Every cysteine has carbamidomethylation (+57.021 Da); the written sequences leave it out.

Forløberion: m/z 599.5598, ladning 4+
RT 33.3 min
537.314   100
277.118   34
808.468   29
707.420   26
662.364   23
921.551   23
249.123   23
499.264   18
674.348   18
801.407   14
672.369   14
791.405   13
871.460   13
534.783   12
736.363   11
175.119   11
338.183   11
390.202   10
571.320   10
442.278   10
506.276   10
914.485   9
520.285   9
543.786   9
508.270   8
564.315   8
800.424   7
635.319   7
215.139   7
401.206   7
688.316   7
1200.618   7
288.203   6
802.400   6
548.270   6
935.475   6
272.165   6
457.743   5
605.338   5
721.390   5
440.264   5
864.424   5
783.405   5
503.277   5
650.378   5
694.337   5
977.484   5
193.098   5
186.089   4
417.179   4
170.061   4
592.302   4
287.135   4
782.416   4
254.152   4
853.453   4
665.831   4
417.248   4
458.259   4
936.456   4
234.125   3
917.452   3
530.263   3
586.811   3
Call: NGLHHEILTANFLAQTEALM[Oxidation]R
Confidence: 0.99
PTMs: oxidation on M20; Chemical formula: C104H167N31O32S; Calculated mass: 2394.2114 Da; Precursor error: -0.6 ppm; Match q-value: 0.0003; From protein: Glucose-6-phosphate isomerase (M513_06373, A0A085M671); Location: 568-588; Neutral mass: 2394.210 Da; Order taken from the database: N1-E6, A18-M20
Identified fragments:
  175.119 y1
  287.135 internal TAN
  401.206 b7^2
  442.278 y4-CH4SO
  457.743 b8^2
  499.264 b9-H2O^2
  506.276 y4
  508.270 b9^2
  534.783 b10-H2O^2
  543.786 b10^2
  571.320 y5-CH4SO
  592.302 b11-NH3^2
  635.319 y5
  665.831 b12-NH3^2
  672.369 y6-CH4SO
  674.348 b12^2
  688.316 b6
  736.363 y6
  783.405 b7-H2O
  800.424 y7-CH4SO
  801.407 b7
  864.424 y7
  871.460 y8-CH4SO
  914.485 b8
  917.452 y8-H2O
  935.475 y8
  936.456 b17-H2O^2
  1200.618 b11

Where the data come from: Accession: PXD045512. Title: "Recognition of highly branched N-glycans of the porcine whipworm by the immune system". Species of origin: Trichuris suis. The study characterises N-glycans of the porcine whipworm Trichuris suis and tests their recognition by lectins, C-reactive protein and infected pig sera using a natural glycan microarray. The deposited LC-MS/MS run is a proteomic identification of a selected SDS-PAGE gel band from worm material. Protease for the digest: trypsin. The spectra were recorded on Q Exactive.